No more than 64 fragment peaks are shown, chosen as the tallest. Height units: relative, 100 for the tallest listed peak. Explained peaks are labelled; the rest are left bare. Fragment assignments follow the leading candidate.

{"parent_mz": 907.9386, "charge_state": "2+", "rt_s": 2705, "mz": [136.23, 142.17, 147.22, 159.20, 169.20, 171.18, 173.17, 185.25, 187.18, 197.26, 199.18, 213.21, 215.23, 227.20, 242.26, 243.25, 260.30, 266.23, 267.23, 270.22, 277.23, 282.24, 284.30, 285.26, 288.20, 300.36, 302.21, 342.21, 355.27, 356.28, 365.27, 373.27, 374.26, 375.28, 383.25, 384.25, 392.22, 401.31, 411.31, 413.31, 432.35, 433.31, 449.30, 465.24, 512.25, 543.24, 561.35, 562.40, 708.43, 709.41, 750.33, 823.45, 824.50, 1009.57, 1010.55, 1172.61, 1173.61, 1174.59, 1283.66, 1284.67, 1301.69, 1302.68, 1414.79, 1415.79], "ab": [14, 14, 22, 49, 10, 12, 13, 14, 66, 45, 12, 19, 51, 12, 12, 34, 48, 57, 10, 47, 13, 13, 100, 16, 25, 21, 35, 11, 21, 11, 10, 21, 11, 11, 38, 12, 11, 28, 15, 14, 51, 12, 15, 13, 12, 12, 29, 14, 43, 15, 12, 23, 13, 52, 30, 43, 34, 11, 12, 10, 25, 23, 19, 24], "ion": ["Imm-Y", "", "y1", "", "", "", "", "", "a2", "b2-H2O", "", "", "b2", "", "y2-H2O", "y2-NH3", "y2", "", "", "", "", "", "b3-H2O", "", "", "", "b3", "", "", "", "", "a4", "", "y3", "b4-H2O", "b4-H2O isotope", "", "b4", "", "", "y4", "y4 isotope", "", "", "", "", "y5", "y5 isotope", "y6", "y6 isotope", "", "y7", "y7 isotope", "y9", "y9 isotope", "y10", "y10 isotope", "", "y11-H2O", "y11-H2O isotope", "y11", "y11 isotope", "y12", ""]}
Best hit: ITSVLEYGEDFEGDLK, probability 99%
Chemical formula: C81H123N17O30; Precursor error: +0.3 ppm; Matched intensity: 64%; Organism: Apis mellifera; Stretches of unproven order: I1-T2, G8-E9

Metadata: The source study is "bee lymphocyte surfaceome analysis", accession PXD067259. Sample: Apis mellifera. Recorded for this sample: material: hemocytes; extract: cell-surface tryptic shaving peptides. The sample was digested using trypsin. Recorded with HCD fragmentation (instrument: Orbitrap Exploris 240). Fragment masses are of low resolution, good to about 0.5 m/z.